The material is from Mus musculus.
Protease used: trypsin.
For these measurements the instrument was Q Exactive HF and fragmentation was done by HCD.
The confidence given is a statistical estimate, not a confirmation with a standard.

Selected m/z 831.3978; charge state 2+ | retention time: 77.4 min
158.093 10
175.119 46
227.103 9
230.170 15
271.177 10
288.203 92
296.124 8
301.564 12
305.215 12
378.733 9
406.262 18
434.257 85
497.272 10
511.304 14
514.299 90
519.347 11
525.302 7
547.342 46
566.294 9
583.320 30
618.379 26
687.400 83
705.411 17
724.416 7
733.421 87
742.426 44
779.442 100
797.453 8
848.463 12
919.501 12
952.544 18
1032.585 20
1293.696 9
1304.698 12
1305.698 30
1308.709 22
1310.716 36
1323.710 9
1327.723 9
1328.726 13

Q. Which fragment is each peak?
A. y1 at 175.119, y2 at 288.203, y4 at 514.299, b1 at 434.257, b2 at 547.342, b3 at 618.379, y1-17 at 158.093, y2-17 at 271.177, y4-17 at 497.272, y5-98 at 583.320, y7-98 at 779.442, b4-98 at 687.400, a1 at 406.262, a2 at 519.347, int PE at 227.103, intact tag at 305.215

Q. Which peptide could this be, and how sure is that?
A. [+304.2071]-ELAS[+79.9663]PVS[+79.9663]PELR
ID confidence: 99%

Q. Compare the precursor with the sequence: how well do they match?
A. The theoretical value, m/z 831.3972, yields a relative error of +0.7 ppm.

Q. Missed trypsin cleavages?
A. Zero missed sites.

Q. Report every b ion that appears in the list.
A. b1, b2 and b3.

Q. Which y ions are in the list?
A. y1, y2 and y4.